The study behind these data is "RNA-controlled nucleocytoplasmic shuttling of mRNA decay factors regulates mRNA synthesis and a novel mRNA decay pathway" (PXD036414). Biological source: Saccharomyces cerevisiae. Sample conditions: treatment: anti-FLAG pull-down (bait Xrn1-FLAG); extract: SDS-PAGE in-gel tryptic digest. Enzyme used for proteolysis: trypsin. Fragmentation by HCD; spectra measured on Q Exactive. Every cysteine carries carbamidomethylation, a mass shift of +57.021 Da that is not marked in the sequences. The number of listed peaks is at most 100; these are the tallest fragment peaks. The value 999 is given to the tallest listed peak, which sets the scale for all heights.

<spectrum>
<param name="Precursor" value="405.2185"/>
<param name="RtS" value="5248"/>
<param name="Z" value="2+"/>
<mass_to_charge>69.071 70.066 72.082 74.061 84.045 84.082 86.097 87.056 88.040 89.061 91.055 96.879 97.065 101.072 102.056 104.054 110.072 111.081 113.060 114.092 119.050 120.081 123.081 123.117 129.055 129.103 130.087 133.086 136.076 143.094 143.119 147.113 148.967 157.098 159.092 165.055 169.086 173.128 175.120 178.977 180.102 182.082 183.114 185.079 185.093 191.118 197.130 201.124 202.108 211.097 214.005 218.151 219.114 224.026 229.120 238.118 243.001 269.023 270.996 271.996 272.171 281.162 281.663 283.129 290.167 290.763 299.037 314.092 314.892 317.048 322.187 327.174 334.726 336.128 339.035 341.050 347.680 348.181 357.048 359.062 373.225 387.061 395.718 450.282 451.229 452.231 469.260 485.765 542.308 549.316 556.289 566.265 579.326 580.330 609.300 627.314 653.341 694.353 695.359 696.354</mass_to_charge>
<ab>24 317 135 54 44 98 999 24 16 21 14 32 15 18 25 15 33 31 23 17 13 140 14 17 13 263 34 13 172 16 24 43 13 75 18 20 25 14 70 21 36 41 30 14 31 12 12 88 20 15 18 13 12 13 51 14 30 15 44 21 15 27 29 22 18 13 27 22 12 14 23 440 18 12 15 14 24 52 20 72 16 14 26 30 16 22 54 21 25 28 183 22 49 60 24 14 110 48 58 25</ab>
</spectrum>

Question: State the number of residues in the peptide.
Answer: Residue count: 7.

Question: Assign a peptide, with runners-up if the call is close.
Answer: GVPSFFR [confident, 98%]

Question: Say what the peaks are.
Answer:
327.174,y5++
70.066,Imm-P
129.103,a2
556.289,y4
120.081,Imm-F
72.082,Imm-V
653.341,y5
157.098,b2
175.120,y1
469.260,y3
322.187,y2
452.231,y3-NH3